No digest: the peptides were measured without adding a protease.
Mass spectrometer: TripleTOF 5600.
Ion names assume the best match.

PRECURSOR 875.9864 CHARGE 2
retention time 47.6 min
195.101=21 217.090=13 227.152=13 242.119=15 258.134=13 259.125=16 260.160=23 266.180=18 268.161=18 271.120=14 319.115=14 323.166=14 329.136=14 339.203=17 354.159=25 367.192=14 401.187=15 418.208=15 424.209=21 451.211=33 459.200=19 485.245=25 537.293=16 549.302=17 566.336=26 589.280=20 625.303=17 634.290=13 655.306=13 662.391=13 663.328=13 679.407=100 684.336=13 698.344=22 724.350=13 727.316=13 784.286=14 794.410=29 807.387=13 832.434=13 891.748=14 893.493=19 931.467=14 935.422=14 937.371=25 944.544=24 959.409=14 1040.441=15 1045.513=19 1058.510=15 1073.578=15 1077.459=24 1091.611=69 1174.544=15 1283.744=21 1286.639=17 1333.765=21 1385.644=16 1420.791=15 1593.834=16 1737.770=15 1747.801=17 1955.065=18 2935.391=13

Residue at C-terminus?
Glutamine, i.e. Q.

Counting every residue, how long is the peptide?
It contains 17 residues.

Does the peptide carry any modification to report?
No, there is none to report.

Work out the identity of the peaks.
[(260.16, "y2 +LQ"), (268.16, "b3 +IPG"), (339.20, "b4 +A"), (566.34, "b6 +LN"), (679.41, "b7 +I"), (1091.61, "b11"), (1333.77, "b13 +LE"), (1420.79, "b14 +S"), (549.30, "b6-NH3"), (662.39, "b7-NH3"), (944.54, "b10-H2O"), (1073.58, "b11-H2O")]

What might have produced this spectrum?
1. IPGALNIPVSELESALQ 99%

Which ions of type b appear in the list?
b3, b4, b6, b7, b11, b13 and b14.

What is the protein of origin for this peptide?
Thiosulfate:glutathione sulfurtransferase (TSTD1, Q8NFU3), residues 37 to 53.

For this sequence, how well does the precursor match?
The theoretical value, m/z 875.9829, yields a relative error of +4.0 ppm.